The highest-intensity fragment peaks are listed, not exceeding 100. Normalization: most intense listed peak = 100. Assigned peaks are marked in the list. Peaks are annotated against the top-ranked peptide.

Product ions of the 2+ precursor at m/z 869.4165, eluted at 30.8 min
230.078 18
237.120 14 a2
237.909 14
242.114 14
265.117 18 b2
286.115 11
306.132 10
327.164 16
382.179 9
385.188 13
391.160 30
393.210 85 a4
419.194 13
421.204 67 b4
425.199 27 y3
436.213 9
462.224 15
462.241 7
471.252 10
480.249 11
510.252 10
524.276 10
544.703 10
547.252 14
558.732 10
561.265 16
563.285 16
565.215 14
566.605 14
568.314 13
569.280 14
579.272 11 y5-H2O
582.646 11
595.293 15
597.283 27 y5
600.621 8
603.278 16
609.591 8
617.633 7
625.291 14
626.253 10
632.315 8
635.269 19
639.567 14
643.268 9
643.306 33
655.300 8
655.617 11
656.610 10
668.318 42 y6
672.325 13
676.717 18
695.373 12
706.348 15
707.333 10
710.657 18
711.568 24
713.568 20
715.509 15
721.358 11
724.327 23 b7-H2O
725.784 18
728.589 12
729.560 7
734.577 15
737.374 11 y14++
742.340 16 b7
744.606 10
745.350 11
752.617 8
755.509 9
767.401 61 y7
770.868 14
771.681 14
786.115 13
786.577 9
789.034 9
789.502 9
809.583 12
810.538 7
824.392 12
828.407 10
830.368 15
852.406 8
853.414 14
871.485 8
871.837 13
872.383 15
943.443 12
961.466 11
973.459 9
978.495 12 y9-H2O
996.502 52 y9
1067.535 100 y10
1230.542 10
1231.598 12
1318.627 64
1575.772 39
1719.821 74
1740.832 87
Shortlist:
1) YTGVSYAQTVATAYDK [99%]
PTMs: none
Molecular formula: C78H116N18O27
Mass error: -4.2 ppm
Share of listed intensity explained: 30%
Bonds covered: 8 of 15
Protein's organism: Caulobacter vibrioides
Specificity: one end was not made by the enzyme

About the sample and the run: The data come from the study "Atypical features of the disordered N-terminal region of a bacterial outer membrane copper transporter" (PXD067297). The material is from Caulobacter vibrioides NA1000. The sample: strain: NA1000; medium: PYE. The proteins were cleaved with trypsin. The instrument in this experiment was timsTOF Pro.